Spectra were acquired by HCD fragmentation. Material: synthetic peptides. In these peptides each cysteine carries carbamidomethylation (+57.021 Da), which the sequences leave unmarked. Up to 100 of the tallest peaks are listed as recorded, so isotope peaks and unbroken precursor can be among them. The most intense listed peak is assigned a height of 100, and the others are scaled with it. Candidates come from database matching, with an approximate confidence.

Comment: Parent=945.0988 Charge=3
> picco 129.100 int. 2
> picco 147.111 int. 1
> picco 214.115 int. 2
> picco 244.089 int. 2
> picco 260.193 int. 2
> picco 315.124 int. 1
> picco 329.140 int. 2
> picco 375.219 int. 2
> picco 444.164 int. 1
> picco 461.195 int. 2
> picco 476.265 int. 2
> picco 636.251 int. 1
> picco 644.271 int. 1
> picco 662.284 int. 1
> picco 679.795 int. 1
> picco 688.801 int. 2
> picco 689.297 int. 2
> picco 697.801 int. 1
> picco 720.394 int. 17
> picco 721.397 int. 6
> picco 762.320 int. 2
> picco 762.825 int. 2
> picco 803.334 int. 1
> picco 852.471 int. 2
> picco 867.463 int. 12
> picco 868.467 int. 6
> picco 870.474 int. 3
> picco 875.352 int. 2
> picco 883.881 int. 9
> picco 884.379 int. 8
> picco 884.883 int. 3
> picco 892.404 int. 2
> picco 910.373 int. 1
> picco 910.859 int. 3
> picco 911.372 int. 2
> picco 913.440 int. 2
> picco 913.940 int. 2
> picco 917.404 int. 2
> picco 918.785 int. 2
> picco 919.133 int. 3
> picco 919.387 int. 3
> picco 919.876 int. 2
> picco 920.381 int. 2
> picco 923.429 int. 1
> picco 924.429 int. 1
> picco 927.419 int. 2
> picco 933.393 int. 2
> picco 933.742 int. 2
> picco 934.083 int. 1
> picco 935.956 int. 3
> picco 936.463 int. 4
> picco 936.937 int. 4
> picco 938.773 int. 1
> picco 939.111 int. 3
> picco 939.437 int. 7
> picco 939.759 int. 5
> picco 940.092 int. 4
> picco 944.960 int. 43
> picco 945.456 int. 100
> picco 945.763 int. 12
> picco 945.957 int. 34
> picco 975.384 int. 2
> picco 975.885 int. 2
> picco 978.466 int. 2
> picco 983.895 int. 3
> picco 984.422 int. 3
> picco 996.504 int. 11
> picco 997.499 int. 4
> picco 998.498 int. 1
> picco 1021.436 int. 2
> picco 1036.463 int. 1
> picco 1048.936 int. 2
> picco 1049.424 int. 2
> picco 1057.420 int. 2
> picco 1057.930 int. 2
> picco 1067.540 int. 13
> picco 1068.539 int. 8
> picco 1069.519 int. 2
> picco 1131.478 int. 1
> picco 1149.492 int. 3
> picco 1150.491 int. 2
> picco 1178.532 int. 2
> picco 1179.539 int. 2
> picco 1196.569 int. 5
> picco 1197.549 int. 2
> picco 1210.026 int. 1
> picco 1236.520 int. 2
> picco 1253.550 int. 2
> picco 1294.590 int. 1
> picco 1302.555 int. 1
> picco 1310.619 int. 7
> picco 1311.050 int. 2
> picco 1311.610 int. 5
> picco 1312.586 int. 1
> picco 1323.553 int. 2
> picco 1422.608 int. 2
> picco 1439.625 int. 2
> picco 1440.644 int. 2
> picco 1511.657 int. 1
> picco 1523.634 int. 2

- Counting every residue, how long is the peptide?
  25 residues long.

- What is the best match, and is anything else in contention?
  1. VNDSGYKQEQSSAENEAEFPFTDLK 0.99

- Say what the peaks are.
  m/z 147.111: y1
m/z 260.193: y2
m/z 375.219: y3
m/z 476.265: y4
m/z 720.394: y6
m/z 867.463: y7
m/z 996.504: y8
m/z 1067.540: y9
m/z 1196.569: y10
m/z 1310.619: y11
m/z 1439.625: y12
m/z 214.115: b2
m/z 329.140: b3
m/z 636.251: b6
m/z 892.404: b8
m/z 1021.436: b9
m/z 1149.492: b10
m/z 1236.520: b11
m/z 1323.553: b12
m/z 662.284: b12^2+
m/z 697.801: b13^2+
m/z 1523.634: b14
m/z 762.320: b14^2+
m/z 883.881: b16^2+
m/z 919.387: b17^2+
m/z 983.895: b18^2+
m/z 1057.420: b19^2+
m/z 129.100: y1-H2O
m/z 978.466: y8-H2O
m/z 1179.539: y10-NH3
m/z 1422.608: y12-NH3
m/z 1131.478: b10-H2O
m/z 688.801: b13-H2O^2+
m/z 875.352: b16-NH3^2+
m/z 910.373: b17-H2O^2+
m/z 910.859: b17-NH3^2+
m/z 975.384: b18-NH3^2+
m/z 1048.936: b19-NH3^2+
m/z 244.089: internal EN
m/z 315.124: internal AEN
m/z 444.164: internal AENE
m/z 461.195: internal PFTD
m/z 689.297: b13-H2O^2+ M+1
m/z 721.397: y6 M+1
m/z 762.825: b14^2+ M+1
m/z 868.467: y7 M+1
m/z 884.379: b16^2+ M+1
m/z 884.883: b16^2+ M+2
m/z 975.885: b18-NH3^2+ M+1
m/z 997.499: y8 M+1
m/z 998.498: y8 M+2
m/z 1057.930: b19^2+ M+1
m/z 1068.539: y9 M+1
m/z 1150.491: b10 M+1

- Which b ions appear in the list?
  b2, b3, b6, b8, b9, b10, b11, b12, b13, b14, b16, b17, b18 and b19.

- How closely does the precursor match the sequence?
  From the calculated m/z, 945.0981, an error of +0.7 ppm follows.